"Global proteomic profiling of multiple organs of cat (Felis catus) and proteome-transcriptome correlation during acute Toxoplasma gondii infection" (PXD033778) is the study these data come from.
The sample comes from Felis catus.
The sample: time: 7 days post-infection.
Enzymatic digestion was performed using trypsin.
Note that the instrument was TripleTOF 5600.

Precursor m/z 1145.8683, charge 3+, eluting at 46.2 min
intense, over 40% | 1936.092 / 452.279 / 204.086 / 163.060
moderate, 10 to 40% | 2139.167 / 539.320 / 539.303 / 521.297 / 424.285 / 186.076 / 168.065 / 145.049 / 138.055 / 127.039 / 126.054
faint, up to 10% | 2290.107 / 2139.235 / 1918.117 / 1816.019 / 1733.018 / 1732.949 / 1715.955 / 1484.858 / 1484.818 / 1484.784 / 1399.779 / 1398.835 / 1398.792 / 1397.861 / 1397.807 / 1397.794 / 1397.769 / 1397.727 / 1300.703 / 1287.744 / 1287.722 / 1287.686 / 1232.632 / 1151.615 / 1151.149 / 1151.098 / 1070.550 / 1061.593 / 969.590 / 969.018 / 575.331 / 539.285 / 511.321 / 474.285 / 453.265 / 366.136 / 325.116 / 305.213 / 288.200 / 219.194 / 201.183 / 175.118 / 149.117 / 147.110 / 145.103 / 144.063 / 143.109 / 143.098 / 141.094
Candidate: [iTRAQ8plex]-FSPPVIN[Glycan:HexNAc2Hex8]VTWLR
Confidence: 90%
Modified residues: an iTRAQ 8-plex tag on the N-terminus and an N-glycan of composition HexNAc2Hex8 on N7 | Precursor mass error: +1.1 ppm | Bonds covered: 6 of 11
Annotation:
1936.09  Y1
204.09  HexNAc
452.28  b1
138.06  HexNAc fragment
168.07  HexNAc-2H2O
186.08  HexNAc-H2O
2139.17  Y2
521.30  b2-H2O
424.29  a1
539.32  b2
366.14  HexHexNAc
175.12  y1
305.21  tag ion
511.32  a2
1151.10  Y3++
575.33  y4
144.06  HexNAc fragment
1733.02  Y0
288.20  y2
474.29  y3